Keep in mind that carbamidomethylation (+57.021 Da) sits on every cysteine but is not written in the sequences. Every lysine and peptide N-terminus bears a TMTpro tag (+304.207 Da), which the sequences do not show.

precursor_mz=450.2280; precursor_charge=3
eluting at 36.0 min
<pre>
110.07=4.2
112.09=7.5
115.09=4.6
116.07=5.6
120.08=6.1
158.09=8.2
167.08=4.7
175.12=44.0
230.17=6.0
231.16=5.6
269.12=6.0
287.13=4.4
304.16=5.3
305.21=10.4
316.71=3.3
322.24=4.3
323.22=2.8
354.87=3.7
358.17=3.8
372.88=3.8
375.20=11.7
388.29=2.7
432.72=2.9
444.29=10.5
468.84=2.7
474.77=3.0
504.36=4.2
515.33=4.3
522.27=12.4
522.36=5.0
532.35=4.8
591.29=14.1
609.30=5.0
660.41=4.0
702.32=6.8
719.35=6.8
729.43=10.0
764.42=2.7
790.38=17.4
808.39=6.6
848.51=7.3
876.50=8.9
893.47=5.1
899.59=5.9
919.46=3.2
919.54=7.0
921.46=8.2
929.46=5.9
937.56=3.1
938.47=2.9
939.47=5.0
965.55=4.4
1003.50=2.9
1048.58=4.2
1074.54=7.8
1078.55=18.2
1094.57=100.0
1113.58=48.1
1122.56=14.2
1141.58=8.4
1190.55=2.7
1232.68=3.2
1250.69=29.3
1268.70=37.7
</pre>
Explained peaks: 175.12 y1 +R; 304.16 y2 +E; 375.20 y3 +A; 522.27 y4 +F; 231.16 b1(2+) +R; 532.35 b2 +A; 660.41 b3 +Q; 158.09 y1-NH3; 287.13 y2-NH3; 358.17 y3-NH3; 591.29 y5-H3PO4; 719.35 y6-H3PO4; 790.38 y7-H3PO4; 515.33 b2-NH3; 729.43 b4-H3PO4; 876.50 b5-H3PO4; 504.36 a2; 112.09 imm. R-NH3; 120.08 imm. F; 305.21 cleaved tag
Sequence: RAQS[+79.9663]FAER
How sure: very high
Mods: phosphorylation on S4
Formula: C48[13C]7H91N16[15N]2O19P
Precursor mass error: +0.0 ppm
Intensity explained: 31%
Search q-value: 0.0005
Measured neutral mass: 1347.662 Da
Order not fixed by the main ion series: none

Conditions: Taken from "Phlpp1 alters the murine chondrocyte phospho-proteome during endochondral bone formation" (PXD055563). Sampled organism(s): Mus musculus. Recorded for this sample: material: chondrocytes; extract: phosphopeptide enriched (Fe-NTA); fraction: 12. Cleaved with trypsin. The instrument in this experiment was Orbitrap Fusion Lumos.